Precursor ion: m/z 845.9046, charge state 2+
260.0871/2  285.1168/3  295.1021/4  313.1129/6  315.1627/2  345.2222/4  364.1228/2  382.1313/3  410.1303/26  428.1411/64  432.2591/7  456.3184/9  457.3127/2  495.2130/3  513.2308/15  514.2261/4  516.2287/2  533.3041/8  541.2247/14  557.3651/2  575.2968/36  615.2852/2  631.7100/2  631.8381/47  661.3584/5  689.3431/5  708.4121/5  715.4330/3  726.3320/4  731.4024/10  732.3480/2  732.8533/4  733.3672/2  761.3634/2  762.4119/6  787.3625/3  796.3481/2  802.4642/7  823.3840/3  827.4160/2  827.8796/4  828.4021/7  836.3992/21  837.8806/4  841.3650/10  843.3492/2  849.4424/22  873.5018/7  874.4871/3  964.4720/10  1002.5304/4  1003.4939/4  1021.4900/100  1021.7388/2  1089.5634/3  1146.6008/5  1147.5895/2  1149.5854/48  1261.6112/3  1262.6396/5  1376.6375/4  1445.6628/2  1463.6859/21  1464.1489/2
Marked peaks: 456.3184 -> y4+, 557.3651 -> y5+, 715.4330 -> y7+, 802.4642 -> y8+, 873.5018 -> y9+, 1002.5304 -> y10+, 1089.5634 -> y11+, 1146.6008 -> y12+, 1261.6112 -> y13+, 1376.6375 -> y14+, 1463.6859 -> y15+, 732.3480 -> y15++, 315.1627 -> b3+, 1445.6628 -> b15+, 787.3625 -> y16-H2O++
Interpretation: VQSDDGSEASGTTPIVK (fairly confident)
Modified residues: none | Elemental formula: C69H115N19O30 | Theoretical neutral mass: 1689.8057 Da | Precursor error: -6.5 ppm | Backbone bonds with an ion: 12 of 16 | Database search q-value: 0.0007 | Source protein: Glycosyltransferase subfamily 4-like N-terminal domain-containing protein (Q6RW50) | Protein positions: 560-576 | Taxon: Myxococcus xanthus

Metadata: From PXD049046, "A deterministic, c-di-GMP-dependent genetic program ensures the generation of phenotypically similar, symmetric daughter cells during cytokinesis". Sample from Myxococcus xanthus. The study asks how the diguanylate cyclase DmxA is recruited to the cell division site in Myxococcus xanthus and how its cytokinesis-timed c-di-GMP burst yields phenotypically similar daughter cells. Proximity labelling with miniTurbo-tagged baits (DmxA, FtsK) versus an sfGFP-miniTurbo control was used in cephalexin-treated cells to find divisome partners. Sample details: material: cells; treatment: biotin 100 µM and cephalexin 35 µg/ml; time: 4 h; medium: 1% CTT liquid medium; extract: streptavidin enrichment of biotinylated proteins, on-bead tryptic digest. Digestion: trypsin. Measured on Orbitrap Exploris 480 (HCD).